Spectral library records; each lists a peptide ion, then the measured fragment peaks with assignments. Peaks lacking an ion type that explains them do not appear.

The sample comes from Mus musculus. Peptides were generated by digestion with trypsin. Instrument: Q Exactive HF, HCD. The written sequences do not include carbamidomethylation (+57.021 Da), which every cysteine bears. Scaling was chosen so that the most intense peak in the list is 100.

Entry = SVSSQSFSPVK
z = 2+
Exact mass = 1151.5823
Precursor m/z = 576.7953
peak_mz	I	Ion
120.080	9.9	immonium F
129.102	17.6	y1-H2O
130.085	7.8	y1-NH3
147.112	14.7	y1
159.112	100.0	a2
169.132	3.2	int PV-CO
185.090	2.5	int SP
187.108	18.6	b2
197.126	3.2	int PV
216.096	3.5	int SQ
256.129	1.8	b3-H2O
314.151	6.7	int FSP-H2O
332.159	2.3	int FSP
343.232	23.7	y3
430.266	11.9	y4
664.363	15.0	y6
775.391	2.7	y7-NH3
792.426	2.8	y7
879.442	7.0	y8
966.487	29.1	y9
END
Reliability: secure, 99%

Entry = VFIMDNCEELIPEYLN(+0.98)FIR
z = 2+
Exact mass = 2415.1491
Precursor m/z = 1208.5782
peak_mz	I	Ion
120.081	6.3	immonium F
175.118	13.2	y1
219.149	11.5	a2
247.143	29.4	b2
290.079	3.0	int CE
360.227	7.1	b3
435.270	58.3	y3
550.296	22.7	y4
1052.538	100.0	y8
1278.703	5.1	y10
1407.737	5.1	y11
2056.914	3.7	y16
END
Reliability: secure, 99%